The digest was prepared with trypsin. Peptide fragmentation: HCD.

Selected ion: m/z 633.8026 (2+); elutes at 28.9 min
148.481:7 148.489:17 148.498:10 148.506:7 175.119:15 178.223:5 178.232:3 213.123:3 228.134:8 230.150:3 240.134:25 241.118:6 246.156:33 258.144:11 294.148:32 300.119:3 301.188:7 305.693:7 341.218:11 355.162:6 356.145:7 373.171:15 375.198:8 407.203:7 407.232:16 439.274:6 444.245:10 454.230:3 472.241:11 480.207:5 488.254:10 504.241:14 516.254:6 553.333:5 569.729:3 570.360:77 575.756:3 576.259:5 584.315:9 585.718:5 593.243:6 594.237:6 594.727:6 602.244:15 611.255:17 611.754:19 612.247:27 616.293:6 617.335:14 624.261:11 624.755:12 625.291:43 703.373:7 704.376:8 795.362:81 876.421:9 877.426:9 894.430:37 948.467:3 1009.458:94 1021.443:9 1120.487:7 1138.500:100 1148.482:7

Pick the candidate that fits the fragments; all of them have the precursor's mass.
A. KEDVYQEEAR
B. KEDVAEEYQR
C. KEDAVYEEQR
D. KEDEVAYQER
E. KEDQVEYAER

Selected: A, KEDVYQEEAR. Matched b and y ions by option: 12 for A, 8 for B, 6 for C, 6 for D and 7 for E.

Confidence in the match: 99%
Peak assignments:
mz,ion
175.119,y_1
230.150,a_2
240.134,b_2-H2O
241.118,b_2-NH3
246.156,y_2
258.144,b_2
355.162,b_3-H2O
356.145,b_3-NH3
373.171,b_3
375.198,y_3
444.245,a_4
454.230,b_4-H2O
472.241,b_4
504.241,y_4
625.291,parent-NH3^2
795.362,y_6
876.421,y_7-H2O
877.426,y_7-H2O iso1
894.430,y_7
1009.458,y_8
1021.443,b_8
1120.487,y_9-H2O
1138.500,y_9